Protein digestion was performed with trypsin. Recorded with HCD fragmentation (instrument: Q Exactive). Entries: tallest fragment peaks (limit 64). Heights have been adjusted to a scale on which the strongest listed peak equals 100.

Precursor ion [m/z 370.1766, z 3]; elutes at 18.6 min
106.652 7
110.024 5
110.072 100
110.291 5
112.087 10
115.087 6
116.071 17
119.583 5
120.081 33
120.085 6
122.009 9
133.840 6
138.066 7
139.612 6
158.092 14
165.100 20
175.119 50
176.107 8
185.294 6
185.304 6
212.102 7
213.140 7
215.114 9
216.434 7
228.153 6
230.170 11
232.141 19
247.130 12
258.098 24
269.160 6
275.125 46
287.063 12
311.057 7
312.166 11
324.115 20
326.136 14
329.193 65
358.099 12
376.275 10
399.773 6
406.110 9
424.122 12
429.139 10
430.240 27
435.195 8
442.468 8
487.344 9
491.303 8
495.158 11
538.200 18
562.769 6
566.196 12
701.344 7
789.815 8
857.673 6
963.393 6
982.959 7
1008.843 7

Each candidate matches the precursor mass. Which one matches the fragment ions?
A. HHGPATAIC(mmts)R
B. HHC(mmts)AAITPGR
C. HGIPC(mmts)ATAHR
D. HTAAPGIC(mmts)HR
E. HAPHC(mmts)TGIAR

B
b and y ions that find a matching peak: 4 for A, 10 for B, 1 for C, 1 for D and 1 for E.

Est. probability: 99%
What each peak is: 175.119 y(1); 232.141 y(2); 329.193 y(3); 165.100 y(3)²⁺; 430.240 y(4); 275.125 b(2); 138.066 b(2)²⁺; 424.122 b(3); 495.158 b(4); 566.196 b(5); 158.092 y(1)-NH3; 215.114 y(2)-NH3; 312.166 y(3)-NH3; 406.110 b(3)-H2O; 247.130 a(2); 538.200 a(5); 287.063 int HC(mmts); 358.099 int HC(mmts)A; 429.139 int HC(mmts)AA; 110.072 immonium H; 112.087 immonium R-NH3